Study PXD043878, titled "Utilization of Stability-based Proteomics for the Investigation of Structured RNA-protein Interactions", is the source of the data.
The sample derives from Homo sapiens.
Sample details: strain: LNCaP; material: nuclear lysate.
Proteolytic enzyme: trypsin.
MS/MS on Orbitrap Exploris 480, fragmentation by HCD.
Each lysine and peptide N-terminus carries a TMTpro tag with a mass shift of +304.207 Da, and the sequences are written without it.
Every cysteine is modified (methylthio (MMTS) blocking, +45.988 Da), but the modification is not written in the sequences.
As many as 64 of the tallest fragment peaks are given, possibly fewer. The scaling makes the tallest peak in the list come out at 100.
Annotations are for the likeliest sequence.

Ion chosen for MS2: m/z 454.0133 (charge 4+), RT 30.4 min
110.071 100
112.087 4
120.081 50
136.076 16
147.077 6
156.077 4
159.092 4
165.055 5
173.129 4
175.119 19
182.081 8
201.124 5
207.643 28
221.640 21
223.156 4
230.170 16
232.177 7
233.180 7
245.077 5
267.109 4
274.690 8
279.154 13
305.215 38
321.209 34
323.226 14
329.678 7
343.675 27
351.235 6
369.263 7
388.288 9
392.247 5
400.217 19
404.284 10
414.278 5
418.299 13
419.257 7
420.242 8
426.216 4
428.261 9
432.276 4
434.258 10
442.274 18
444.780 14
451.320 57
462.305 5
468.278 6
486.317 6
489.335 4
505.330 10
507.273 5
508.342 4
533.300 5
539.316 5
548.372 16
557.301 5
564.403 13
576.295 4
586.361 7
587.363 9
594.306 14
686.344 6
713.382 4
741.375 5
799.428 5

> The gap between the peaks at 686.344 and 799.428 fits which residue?
Taking the difference yields 113.084, in agreement with leucine or isoleucine (L/I), residue mass 113.084.

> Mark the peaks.
y1 = 451.320, y2 = 564.403, y3++ = 351.235, b1 = 442.274, b1++ = 221.640, b2 = 557.301, b2++ = 279.154, b3 = 686.344, b3++ = 343.675, b4 = 799.428, b4++ = 400.217, a1 = 414.278, imm H = 110.071, tag ion = 305.215

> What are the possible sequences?
HDELLAEHIK [0.99]

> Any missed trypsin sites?
Count: 0.

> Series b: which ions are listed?
b1, b2, b3 and b4.

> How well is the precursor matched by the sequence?
Compared with the calculated m/z (454.0170), the error amounts to -8.3 ppm.